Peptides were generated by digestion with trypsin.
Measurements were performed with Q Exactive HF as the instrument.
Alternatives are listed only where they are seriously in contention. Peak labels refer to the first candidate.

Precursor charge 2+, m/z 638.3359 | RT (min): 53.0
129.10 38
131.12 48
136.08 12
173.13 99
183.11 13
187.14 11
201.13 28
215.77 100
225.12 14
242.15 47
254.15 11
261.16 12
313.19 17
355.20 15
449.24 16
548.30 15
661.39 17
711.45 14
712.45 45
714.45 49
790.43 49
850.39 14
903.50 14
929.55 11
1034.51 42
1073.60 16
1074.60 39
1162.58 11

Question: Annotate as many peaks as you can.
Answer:
mz,ion
261.16,y2
850.39,y7
1034.51,y9
1162.58,y10
242.15,b2
313.19,b3
129.10,y1-H2O
225.12,b2-NH3

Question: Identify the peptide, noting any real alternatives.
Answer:
1. LQALNDFNVNK	99%

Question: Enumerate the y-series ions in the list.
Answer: y2, y7, y9 and y10.

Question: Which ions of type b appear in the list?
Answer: b2 and b3.